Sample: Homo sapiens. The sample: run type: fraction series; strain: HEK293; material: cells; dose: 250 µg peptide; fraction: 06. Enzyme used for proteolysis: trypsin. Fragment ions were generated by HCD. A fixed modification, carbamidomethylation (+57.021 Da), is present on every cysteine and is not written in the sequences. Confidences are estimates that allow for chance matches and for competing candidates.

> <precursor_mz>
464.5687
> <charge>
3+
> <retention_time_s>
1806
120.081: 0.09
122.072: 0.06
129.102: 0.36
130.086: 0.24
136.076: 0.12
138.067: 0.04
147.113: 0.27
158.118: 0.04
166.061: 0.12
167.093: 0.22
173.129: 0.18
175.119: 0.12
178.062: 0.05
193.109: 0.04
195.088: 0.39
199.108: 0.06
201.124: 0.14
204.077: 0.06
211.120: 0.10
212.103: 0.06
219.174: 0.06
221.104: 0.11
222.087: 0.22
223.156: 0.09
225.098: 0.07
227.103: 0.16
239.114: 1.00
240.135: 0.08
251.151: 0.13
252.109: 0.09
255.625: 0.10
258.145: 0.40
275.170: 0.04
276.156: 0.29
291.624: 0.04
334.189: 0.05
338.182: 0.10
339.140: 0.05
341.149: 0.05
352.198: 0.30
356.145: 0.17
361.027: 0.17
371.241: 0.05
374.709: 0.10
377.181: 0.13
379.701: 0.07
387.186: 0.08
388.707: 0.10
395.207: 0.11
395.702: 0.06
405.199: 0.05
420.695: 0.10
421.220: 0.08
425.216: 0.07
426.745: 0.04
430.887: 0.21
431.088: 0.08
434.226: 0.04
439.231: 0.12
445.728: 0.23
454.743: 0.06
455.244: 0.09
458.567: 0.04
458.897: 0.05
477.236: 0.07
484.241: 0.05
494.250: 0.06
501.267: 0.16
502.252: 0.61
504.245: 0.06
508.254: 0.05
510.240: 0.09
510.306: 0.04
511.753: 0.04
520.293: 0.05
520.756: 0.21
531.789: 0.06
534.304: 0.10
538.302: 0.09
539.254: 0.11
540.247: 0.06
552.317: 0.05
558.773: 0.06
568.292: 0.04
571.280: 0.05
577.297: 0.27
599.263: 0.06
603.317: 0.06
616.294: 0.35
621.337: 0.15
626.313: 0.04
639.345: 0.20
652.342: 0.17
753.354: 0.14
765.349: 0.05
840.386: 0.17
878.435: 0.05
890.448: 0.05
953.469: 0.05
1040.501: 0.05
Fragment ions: 147.113 y_1 +K, 276.156 y_2 +Q(deam), 405.199 y_3 +E, 502.252 y_4 +P, 616.294 y_5 +N, 753.354 y_6 +H, 377.181 y_6^2, 840.386 y_7 +S, 420.695 y_7^2, 953.469 y_8 +L, 477.236 y_8^2, 1040.501 y_9 +S, 520.756 y_9^2, 577.297 y_10^2 +L, 430.887 y_11^3 +H, 239.114 b_2 +TH, 352.198 b_3 +L, 439.231 b_4 +S, 552.317 b_5 +L, 639.345 b_6 +S, 388.707 b_7^2 +H, 890.448 b_8 +N, 445.728 b_8^2, 494.250 b_9^2 +P, 558.773 b_10^2 +E, 129.102 y_1-18, 130.086 y_1-17, 258.145 y_2-18, 387.186 y_3-18, 484.241 y_4-18, 599.263 y_5-17, 511.753 y_9-18^2, 568.292 y_10-18^2, 221.104 b_2-18, 334.189 b_3-18, 421.220 b_4-18, 534.304 b_5-18, 621.337 b_6-18, 379.701 b_7-18^2, 211.120 a_2, 458.567 parent-18^3, 458.897 parent-17^3, 173.129 int(LS-28), 199.108 int(PE-28), 201.124 int(LS), 212.103 int(NP), 223.156 int(HL-28), 225.098 int(SH), 227.103 int(PE), 251.151 int(HL), 252.109 int(HN), 338.182 int(HLS), 339.140 int(SHN), 341.149 int(NPE), 356.145 int(PEQ(deam)), 425.216 int(SLSH)
Peptide matches:
* THLSLSHNPEQ(deam)K (99%)
Error: +0.1 ppm
Bonds covered: 11 of 11
Protein match: C-1-tetrahydrofolate synthase, cytoplasmic (MTHFD1, P11586)
Taxon: Homo sapiens
Observed mass: 1390.684 Da
Order not fixed by the main ion series: none